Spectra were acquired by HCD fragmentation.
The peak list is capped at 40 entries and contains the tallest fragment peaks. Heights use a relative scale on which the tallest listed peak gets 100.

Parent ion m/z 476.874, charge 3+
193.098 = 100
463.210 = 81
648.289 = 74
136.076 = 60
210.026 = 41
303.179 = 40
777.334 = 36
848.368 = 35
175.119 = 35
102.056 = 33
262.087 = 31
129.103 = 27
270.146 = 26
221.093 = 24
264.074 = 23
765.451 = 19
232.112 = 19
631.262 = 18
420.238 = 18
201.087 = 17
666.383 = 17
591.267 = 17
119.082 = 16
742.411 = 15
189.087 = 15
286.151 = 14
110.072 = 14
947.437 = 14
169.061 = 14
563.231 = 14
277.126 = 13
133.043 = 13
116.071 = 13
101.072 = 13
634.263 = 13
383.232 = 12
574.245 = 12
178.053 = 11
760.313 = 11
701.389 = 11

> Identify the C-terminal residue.
Arginine, i.e. R.

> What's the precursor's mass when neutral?
Using (m/z − 1.00728) × 3, the mass is 1427.600 Da.

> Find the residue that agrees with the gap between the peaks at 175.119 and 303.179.
Peak-to-peak difference 128.060; matches glutamine (Q), residue mass 128.059.

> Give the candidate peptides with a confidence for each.
1. GYTC(cam)VAEGQC(cam)QR, 99%

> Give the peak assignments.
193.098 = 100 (a2)
463.210 = 81 (y3)
648.289 = 74 (y5)
136.076 = 60 (imm. Y)
210.026 = 41 (?)
303.179 = 40 (y2)
777.334 = 36 (y6)
848.368 = 35 (y7)
175.119 = 35 (y1)
102.056 = 33 (imm. E)
262.087 = 31 (internal TC(cam))
129.103 = 27 (?)
270.146 = 26 (?)
221.093 = 24 (b2)
264.074 = 23 (?)
765.451 = 19 (?)
232.112 = 19 (y3²⁺)
631.262 = 18 (y5-NH3)
420.238 = 18 (?)
201.087 = 17 (internal AE)
666.383 = 17 (?)
591.267 = 17 (y4)
119.082 = 16 (?)
742.411 = 15 (?)
189.087 = 15 (?)
286.151 = 14 (y2-NH3)
110.072 = 14 (?)
947.437 = 14 (y8)
169.061 = 14 (?)
563.231 = 14 (b5-H2O)
277.126 = 13 (?)
133.043 = 13 (imm. C(cam))
116.071 = 13 (?)
101.072 = 13 (imm. Q)
634.263 = 13 (b6-H2O)
383.232 = 12 (?)
574.245 = 12 (y4-NH3)
178.053 = 11 (?)
760.313 = 11 (y6-NH3)
701.389 = 11 (?)

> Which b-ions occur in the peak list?
b2.

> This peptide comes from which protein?
Progranulin (GRN, P28799), residues 407 to 418.

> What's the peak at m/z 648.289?
You are looking at y5 at m/z 648.289, which corresponds to the last 5 residues (GQCQR), charge 1+.